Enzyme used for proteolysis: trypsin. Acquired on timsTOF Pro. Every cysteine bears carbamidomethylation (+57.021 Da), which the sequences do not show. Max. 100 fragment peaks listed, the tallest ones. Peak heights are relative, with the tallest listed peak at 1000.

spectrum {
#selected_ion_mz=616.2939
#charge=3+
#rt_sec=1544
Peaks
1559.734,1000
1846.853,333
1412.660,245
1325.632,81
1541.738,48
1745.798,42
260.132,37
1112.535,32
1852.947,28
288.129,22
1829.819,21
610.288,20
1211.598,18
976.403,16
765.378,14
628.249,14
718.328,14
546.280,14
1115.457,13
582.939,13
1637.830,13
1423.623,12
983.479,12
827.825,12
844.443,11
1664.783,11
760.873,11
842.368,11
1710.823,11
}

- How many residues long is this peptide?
  16 amino acid residues.

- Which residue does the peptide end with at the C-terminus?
  Residue: lysine (K).

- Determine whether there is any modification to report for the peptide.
  No, there is none to report.

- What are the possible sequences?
  * TWFSNVEQHATEGVNK: 0.99

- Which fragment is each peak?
  260.132  a2
288.129  b2
546.280  y5
610.288  precursor-H2O+++
842.368  b15-NH3++
983.479  y9
1112.535  y10
1211.598  y11
1325.632  y12
1412.660  y13
1541.738  y14-H2O
1559.734  y14
1745.798  y15
1846.853  precursor

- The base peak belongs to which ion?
  m/z 1559.734 is y14: the last 14 residues (FSNVEQHATEGVNK), charge 1+.

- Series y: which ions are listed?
  y5, y9, y10, y11, y12, y13, y14 and y15.

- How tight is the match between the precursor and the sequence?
  theoretical_mz=616.2955; error=-2.5 ppm.